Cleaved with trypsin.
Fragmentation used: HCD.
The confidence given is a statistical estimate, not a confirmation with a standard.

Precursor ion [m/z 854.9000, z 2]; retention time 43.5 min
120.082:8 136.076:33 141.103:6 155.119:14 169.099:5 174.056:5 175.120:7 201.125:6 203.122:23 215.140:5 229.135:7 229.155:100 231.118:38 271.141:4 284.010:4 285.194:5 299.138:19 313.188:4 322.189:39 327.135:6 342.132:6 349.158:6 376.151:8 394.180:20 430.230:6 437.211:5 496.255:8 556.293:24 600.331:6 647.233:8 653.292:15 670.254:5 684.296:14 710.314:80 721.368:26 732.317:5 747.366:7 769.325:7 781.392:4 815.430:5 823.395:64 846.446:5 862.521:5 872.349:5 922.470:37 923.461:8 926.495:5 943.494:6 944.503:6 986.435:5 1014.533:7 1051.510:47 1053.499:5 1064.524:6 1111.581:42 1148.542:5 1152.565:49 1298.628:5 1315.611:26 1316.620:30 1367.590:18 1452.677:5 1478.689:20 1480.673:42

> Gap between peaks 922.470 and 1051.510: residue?
Gap of 129.040 observed, consistent with residue mass 129.043 for glutamate (E).

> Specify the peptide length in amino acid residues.
14 amino acid residues.

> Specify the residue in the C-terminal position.
Arginine, written R.

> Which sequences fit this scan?
* VMYYTEVIGSEDFR (0.99)

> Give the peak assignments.
710.314 -> y6, 823.395 -> y7, 1152.565 -> y10, 1051.510 -> y9, 322.189 -> y2, 231.118 -> b2, 922.470 -> y8, 136.076 -> Imm-Y, 1316.620 -> y11 isotope, 1315.611 -> y11, 203.122 -> a2, 1478.689 -> y12, 394.180 -> b3, 299.138 -> int(YY-CO), 653.292 -> y5, 120.082 -> Imm-F, 175.120 -> y1, 769.325 -> b6-H2O, 327.135 -> int(YY), 437.211 -> y3

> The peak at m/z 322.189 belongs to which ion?
For m/z 322.189, the assignment is y2: the last 2 residues (FR), charge 1+.

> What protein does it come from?
SEC14-like protein 1 (SEC14L1, Q92503), residues 668 to 681.

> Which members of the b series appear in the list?
b2 and b3.